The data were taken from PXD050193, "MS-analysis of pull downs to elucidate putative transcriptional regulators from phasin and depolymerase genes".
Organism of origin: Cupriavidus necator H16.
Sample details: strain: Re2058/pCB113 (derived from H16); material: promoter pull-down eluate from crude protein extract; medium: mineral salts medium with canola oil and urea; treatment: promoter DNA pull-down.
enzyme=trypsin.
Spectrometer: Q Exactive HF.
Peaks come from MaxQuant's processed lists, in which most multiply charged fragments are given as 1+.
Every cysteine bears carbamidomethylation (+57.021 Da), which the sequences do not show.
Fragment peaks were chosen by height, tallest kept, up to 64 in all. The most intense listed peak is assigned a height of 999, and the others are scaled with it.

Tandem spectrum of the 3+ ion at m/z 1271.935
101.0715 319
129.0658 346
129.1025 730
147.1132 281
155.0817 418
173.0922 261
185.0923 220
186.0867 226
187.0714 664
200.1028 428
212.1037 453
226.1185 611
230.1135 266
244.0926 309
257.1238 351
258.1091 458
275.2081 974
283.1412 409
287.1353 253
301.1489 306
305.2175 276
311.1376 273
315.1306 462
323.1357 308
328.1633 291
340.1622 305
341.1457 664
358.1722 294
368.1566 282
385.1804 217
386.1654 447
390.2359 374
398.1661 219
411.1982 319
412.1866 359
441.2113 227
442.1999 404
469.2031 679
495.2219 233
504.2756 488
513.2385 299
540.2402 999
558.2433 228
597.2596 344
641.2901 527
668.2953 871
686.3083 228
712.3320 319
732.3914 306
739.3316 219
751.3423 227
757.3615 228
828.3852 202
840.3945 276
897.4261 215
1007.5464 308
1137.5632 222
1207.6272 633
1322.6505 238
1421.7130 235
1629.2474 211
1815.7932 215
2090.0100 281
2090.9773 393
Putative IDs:
- AGEGATAGAAAGAGAAGGQQAQPQDDNVVDAEFKEVNDKK | high
PTMs: none
Matched intensity: 71%
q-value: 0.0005
Fragment matches: [(540.2402, "b7-H2O"), (275.2081, "y2"), (668.2953, "b9-H2O"), (129.1025, "y1-H2O"), (469.2031, "b6-H2O"), (187.0714, "GE internal"), (341.1457, "PQD internal"), (1207.6272, "y10"), (226.1185, "QP internal"), (504.2756, "y4"), (315.1306, "b4"), (258.1091, "b3"), (386.1654, "b5"), (200.1028, "QA internal"), (155.0817, "AT-H2O internal"), (390.2359, "y3"), (257.1238, "QQ internal"), (129.0658, "b2"), (597.2596, "b8-H2O"), (101.0715, "a2"), (244.0926, "QD internal"), (1007.5464, "y8"), (732.3914, "y6"), (301.1489, "GATA internal"), (358.1722, "a5"), (328.1633, "QQA internal"), (368.1566, "b5-H2O"), (2090.0100, "y18"), (147.1132, "y1"), (230.1135, "a3"), (173.0922, "AT internal"), (287.1353, "a4"), (1322.6505, "y11"), (1421.7130, "y12"), (686.3083, "b9"), (757.3615, "b10"), (558.2433, "b7"), (186.0867, "GQ internal"), (739.3316, "b10-H2O"), (385.1804, "GQQA internal"), (828.3852, "b11")]